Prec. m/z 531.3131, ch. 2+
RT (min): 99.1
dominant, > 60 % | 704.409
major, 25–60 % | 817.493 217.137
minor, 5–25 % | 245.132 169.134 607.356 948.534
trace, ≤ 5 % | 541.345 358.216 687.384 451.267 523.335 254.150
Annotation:
ion	m/z
y3	451.267
y5	607.356
y6	704.409
y7	817.493
y8	948.534
b2	245.132
b3	358.216
y6-NH3	687.384
a2	217.137
int(PGV)	254.150
int(PGVLR)	523.335
Match: IMLPGVLRY
Est. probability: 0.99
Calculated monoisotopic mass: 1060.6103 Da; Error: +1.2 ppm; Backbone bonds with an ion: 5 of 8; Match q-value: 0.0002; Source protein: H/ACA ribonucleoprotein complex subunit DKC1 (DKC1, O60832); Residues: 315-323; Protein's organism: Homo sapiens

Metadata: Source species: Homo sapiens. Note that the peptides were measured with no protease digestion. Data acquired on Orbitrap Ascend.